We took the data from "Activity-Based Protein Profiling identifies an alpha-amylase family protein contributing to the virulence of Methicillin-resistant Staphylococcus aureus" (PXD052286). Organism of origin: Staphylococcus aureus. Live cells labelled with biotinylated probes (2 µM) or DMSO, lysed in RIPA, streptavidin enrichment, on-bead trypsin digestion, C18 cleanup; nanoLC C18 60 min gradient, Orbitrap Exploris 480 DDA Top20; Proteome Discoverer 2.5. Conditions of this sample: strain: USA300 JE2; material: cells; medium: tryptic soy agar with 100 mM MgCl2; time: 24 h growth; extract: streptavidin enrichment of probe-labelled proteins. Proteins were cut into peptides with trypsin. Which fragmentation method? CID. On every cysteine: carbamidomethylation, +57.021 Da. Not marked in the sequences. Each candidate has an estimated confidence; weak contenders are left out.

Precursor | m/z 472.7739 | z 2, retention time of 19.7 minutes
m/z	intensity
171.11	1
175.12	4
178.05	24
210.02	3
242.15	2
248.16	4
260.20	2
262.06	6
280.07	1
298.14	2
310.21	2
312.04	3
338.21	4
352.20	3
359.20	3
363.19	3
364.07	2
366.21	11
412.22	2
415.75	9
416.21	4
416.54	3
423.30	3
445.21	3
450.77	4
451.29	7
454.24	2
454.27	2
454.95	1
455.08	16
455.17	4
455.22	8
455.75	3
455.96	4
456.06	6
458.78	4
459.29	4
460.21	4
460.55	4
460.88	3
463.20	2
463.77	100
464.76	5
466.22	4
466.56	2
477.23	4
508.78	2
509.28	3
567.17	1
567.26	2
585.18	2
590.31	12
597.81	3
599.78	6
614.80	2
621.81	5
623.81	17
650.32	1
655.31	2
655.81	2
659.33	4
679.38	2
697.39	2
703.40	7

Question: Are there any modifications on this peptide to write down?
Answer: None to report.

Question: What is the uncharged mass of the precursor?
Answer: The expression (m/z − 1.00728) × 2 evaluates to 943.533 Da.

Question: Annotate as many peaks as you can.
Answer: 248.16 is y2 +TK, 363.19 is y3 +D, 477.23 is y4 +N, 590.31 is y5 +I, 703.40 is y6 +I, 352.20 is y6²⁺, 242.15 is b2 +QL, 697.39 is b6, 338.21 is b3-NH3, 451.29 is b4-NH3, 679.38 is b6-H2O, 463.77 is precursor-H2O²⁺

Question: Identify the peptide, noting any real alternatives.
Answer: QLIINDTK [99%]

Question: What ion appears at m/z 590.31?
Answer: The peak at m/z 590.31 belongs to y5, i.e. the last 5 residues (INDTK), charge 1+.

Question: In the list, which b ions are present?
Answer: b2 and b6.

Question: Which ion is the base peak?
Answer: Assignment for m/z 463.77: precursor-H2O²⁺, i.e. the whole peptide after loss of water.